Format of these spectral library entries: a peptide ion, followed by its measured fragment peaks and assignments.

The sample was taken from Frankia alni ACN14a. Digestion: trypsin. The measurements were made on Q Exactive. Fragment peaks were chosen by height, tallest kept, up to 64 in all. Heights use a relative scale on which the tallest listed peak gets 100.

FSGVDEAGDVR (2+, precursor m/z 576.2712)
84.0449  5 = immonium E-H2O
84.0815  6
86.0970  12
101.0712  6
102.0554  5 = immonium E
110.0716  26
112.0870  5 = immonium R-NH3
115.0867  5
120.0810  100 = immonium F
129.1023  28 = int. GV-CO
136.0757  10
143.0812  5
157.0961  7 = int. GV
159.0917  4
162.0910  11
166.0611  6
169.0972  4
175.1191  28 = y1
183.1489  6
186.0878  6
201.1225  6
207.1128  49 = a2
217.0987  10 = b2-H2O
226.1186  6 = int. SGV-H2O
235.1084  23 = b2
235.1439  4
244.1292  4 = int. SGV
244.1652  8
245.0763  4 = int. DE
257.1263  6
272.1248  5 = int. GVD
274.1184  34 = b3-H2O
274.1873  83 = y2
288.2032  6
292.1287  14 = b3
332.6794  4
336.6769  8
345.1910  4
355.0700  9
359.1570  4 = int. SGVD
360.2047  5
363.2030  17
385.2020  12
400.2298  12
446.2358  11 = y4
517.2744  26 = y5
527.2976  7
535.2853  4
567.8039  4
569.9708  5
641.3334  4
646.3165  26 = y6
664.3530  6
672.3458  4
696.8528  4
745.3816  10
758.3827  4
761.3421  64 = y7
784.9153  4
860.4038  8 = y8
881.4603  4
888.4241  5
917.4313  40 = y9
1004.4617  19 = y10
Posterior probability: 99%

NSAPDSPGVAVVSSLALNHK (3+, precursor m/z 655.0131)
171.1128  14 = int. VA
174.0878  22 = a2
175.1191  23
183.1495  25
184.0715  26 = b2-H2O
185.0557  26 = b2-NH3
185.1649  45
189.0874  14
191.1185  15
196.0722  14
202.0823  100 = b2
211.1440  21
213.0871  26 = int. PD
219.1127  23
238.0823  14
247.1113  16
254.1488  14 = int. PGV
255.1084  24 = b3-H2O
256.0926  27 = b3-NH3
273.1191  53 = b3
284.1700  15 = y2
300.1190  29 = int. PDS
325.1864  22 = int. PGVA
398.2158  19 = y3
424.2566  18 = int. PGVAV
477.2302  17
511.2975  17 = y4
525.2706  14
551.2583  26
553.2594  15 = int. PDSPGV
582.3337  25 = y5
624.2999  22
633.3199  23
642.3589  19
664.3436  22
690.4170  22
696.4061  35 = y14^2
723.3699  21
732.3858  20
733.3745  25
739.9220  14 = y15^2
749.3948  22
771.4380  22
782.4531  22 = y7
789.9171  20
793.3848  71
815.4658  13
818.4779  19
838.4446  54
839.9793  15
845.9582  20 = y17^2
846.4623  24 = y17^2 M+1
869.4865  56 = y8
873.9596  20
906.4687  20
931.5585  30
968.5541  54 = y9
1022.5607  20
1035.5076  31
1060.5941  24
1067.6210  32 = y10
1135.6467  14
1138.6560  58 = y11
1391.8007  18 = y14
Posterior probability: 99%

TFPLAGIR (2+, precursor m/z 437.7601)
70.0659  65 = immonium P
70.0702  3
72.0816  33
74.0609  8 = a1
84.0451  6
84.0812  3
86.0971  60 = immonium L/I
87.0799  2
101.0714  15 = int. AG-CO
102.0556  8
110.0717  8
112.0872  12 = immonium R-NH3
115.0872  3
120.0812  54 = immonium F
129.0659  6 = int. AG
129.1022  8
130.0652  19
130.0869  2
136.0762  15
143.0818  2
143.1179  6 = int. GI-CO
147.1126  3
157.1336  2 = int. LA-CO
158.0929  7 = y1-NH3
159.0779  3
159.0920  6
170.0600  6
171.1128  3 = int. GI
173.0916  3
173.1286  3
175.1192  36 = y1
176.1067  5
177.1021  27
183.1494  35 = int. PL-CO
185.1289  2 = int. LA
187.1069  6
191.1183  3
196.1452  3
197.1287  3
199.1805  2
201.1239  7
207.6042  3
211.1438  18 = int. PL
221.1286  100 = a2
227.1774  3
249.1236  12 = b2
250.1534  3
271.1796  2 = y2-NH3
282.1805  3 = int. PLA
310.1777  2
313.7032  43 = y6^2
339.2025  3 = int. PLAG
345.2244  6 = y3
398.7584  2
400.2296  2
407.2305  10
408.2275  2
416.2614  43 = y4
431.2738  2
499.3062  8
529.3481  23 = y5
604.3652  3
626.3992  60 = y6
840.8331  2
Posterior probability: 99%

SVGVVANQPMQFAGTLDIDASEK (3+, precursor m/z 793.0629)
169.1338  12
183.1494  23
187.1079  37 = b2
197.1283  10
201.1044  9
211.1442  43
243.1091  13 = int. NQ
244.1294  48 = b3
256.1659  14 = int. VGV
301.1875  9
314.1458  9 = int. ANQ
315.2027  32 = a4
324.2274  9
325.1879  20 = b4-H2O
343.1978  39 = b4
357.1591  48 = int. QPM
363.1876  22 = y3
413.2142  11 = int. VANQ
424.2595  10 = b5-H2O
434.2250  36 = y4
442.2662  15 = b5
456.2072  12
504.2280  10 = int. PMQF
549.2517  35 = y5
552.2761  9
569.3004  15
571.3964  11
629.3992  10
662.3356  36 = y6
683.8943  16
738.3820  20 = b8-NH3
755.4065  39 = b8
776.9282  17
777.3596  71 = y7
788.0836  11
829.5273  9
830.5228  9
833.4688  28
890.0121  27
890.4501  42 = y8
928.5187  25
929.0163  43
957.5800  19
958.5663  34
975.5557  12
976.5561  15
983.4960  10 = b10
991.4950  24 = y9
1027.0728  17
1030.5065  22 = y10-H2O
1048.5165  100 = y10
1086.6174  14
1087.6172  23
1089.6113  14
1094.5331  9 = b11-NH3
1101.5441  21 = y11-H2O
1111.5532  20 = b11
1119.5551  41 = y11
1186.6907  9
1248.6127  15 = y12-H2O
1266.6232  32 = y12
1287.7345  11
1377.6577  11 = y13-NH3
1622.7826  10 = y15
Posterior probability: 99%

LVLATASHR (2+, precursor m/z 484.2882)
70.0659  22
72.0816  20 = immonium V
74.0607  2 = immonium T
84.0449  5
84.0814  8
86.0971  63 = immonium L/I
87.0799  2
101.0714  2
102.0551  4
110.0716  20 = immonium H
112.0874  9 = immonium R-NH3
115.0867  5
129.1027  8
130.0863  2
136.0757  29
147.1128  6
157.1335  11 = int. LA-CO
158.0685  5
158.0926  5 = y1-NH3
173.0926  2 = int. AT
173.1282  2
175.1031  2
175.1193  36 = y1
185.1296  9 = int. LA
185.1650  80 = a2
186.0633  2
195.0879  2
197.1282  2
201.1230  2
209.1399  4
213.1600  52 = b2
214.1180  2
215.1389  2
216.6448  2
237.1342  5
246.1553  4
254.1609  2
255.1454  2
272.1718  100
277.1461  2 = y5-H2O^2
286.1500  8 = y5^2
287.1357  7
312.6644  2 = y6-H2O^2
321.6689  4 = y6^2
326.2440  6 = b3
327.7238  7
361.1845  9
369.2058  4 = y7-H2O^2
378.2119  11 = y7^2
385.2179  2
399.2102  7 = y3
470.2454  11 = y4
475.2308  2
476.2099  6
531.2889  4
543.3276  2
571.2962  33 = y5
573.2637  11
642.3331  39 = y6
713.3210  5
730.4334  3
737.4073  2 = y7-H2O
738.3911  5 = y7-NH3
755.4171  48 = y7
Posterior probability: 99%